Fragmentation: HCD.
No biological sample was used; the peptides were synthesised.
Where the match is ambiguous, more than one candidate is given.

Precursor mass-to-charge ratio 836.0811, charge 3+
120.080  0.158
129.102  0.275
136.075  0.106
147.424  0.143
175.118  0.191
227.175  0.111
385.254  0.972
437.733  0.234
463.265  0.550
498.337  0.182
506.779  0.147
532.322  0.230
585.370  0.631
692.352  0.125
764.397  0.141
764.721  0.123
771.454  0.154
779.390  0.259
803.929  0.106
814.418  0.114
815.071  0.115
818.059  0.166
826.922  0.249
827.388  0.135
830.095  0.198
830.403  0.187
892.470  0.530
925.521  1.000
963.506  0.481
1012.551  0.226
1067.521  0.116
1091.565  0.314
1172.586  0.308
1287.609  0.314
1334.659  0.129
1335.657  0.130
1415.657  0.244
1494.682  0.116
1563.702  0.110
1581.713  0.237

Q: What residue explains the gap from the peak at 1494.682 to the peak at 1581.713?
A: Gap 87.031: serine (S), residue mass 87.032.

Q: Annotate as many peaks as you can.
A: Y immonium = 136.075; y1 = 175.118; y3 = 385.254; b7-H2O²⁺ = 437.733; y8²⁺ = 463.265; y4 = 498.337; y9²⁺ = 506.779; b4 = 532.322; y5 = 585.370; b5 = 692.352; y6 = 771.454; b6 = 779.390; precursor-NH3³⁺ = 830.403; b7 = 892.470; y8 = 925.521; b8 = 963.506; y9 = 1012.551; b9 = 1091.565; y10 = 1172.586; y11 = 1287.609; b11 = 1334.659; b11 isotope = 1335.657; y12 = 1415.657; b12 = 1494.682; b13-H2O = 1563.702; b13 = 1581.713

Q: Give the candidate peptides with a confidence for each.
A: RYIVC[Carbamidomethyl]SLAQQDC[Carbamidomethyl]SPGWSLPIR, probability 0.99

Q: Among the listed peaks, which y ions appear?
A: y1, y3, y4, y5, y6, y8, y9, y10, y11 and y12.

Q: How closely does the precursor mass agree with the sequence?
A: Calc. m/z 836.0825, error -1.7 ppm.